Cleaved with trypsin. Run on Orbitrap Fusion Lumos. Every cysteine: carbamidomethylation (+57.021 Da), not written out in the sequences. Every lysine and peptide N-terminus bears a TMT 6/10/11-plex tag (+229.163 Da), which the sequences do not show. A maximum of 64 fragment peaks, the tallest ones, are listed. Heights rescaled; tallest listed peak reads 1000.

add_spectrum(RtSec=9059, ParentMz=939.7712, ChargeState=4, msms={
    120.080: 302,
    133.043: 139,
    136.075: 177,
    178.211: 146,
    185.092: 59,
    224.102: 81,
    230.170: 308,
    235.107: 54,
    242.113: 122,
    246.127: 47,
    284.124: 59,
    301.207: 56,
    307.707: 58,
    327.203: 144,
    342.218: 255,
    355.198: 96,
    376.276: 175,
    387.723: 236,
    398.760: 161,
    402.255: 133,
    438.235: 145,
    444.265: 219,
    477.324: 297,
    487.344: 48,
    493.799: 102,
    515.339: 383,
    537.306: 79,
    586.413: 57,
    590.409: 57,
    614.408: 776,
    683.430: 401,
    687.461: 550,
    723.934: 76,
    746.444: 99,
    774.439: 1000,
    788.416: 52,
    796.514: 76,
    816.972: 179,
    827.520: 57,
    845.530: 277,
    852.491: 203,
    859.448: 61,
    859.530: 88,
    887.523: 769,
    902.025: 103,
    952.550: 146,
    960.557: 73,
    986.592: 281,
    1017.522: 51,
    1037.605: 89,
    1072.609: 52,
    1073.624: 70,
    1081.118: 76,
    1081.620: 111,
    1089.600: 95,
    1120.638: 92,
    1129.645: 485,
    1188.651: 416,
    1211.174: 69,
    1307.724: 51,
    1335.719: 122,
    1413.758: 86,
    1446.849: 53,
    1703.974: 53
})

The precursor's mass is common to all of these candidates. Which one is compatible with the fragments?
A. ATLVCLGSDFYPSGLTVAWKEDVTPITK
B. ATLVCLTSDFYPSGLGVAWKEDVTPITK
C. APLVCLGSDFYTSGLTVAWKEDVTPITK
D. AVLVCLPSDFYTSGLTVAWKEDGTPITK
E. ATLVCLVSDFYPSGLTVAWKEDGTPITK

Answer: E (ATLVCLVSDFYPSGLTVAWKEDGTPITK). b and y ions matched: 10 for A, 10 for B, 6 for C, 17 for D and 28 for E.

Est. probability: 0.99
Peak labels: {"imm F": 120.080, "imm C(cam)": 133.043, "imm Y": 136.075, "int. PS": 185.092, "int. PSG-H2O": 224.102, "tag ion": 230.170, "int. PSG": 242.113, "b1": 301.207, "int. PSGL": 355.198, "y1": 376.276, "b2": 402.255, "y2": 477.324, "a3": 487.344, "b3": 515.339, "a4": 586.413, "y3": 590.409, "b4": 614.408, "y4": 687.461, "y9²⁺": 723.934, "a5": 746.444, "b5": 774.439, "int. WKED": 788.416, "y10²⁺": 816.972, "y6-H2O": 827.520, "y6": 845.530, "y11²⁺": 852.491, "a6": 859.530, "b6": 887.523, "y12²⁺": 902.025, "y13²⁺": 952.550, "y7": 960.557, "b7": 986.592, "y15²⁺": 1037.605, "y16-NH3²⁺": 1072.609, "b8": 1073.624, "y16²⁺": 1081.118, "y16²⁺ isotope": 1081.620, "y8": 1089.600, "y17-H2O²⁺": 1120.638, "y17²⁺": 1129.645, "b9": 1188.651, "y18²⁺": 1211.174, "a10": 1307.724, "b10": 1335.719, "y9": 1446.849, "y11": 1703.974}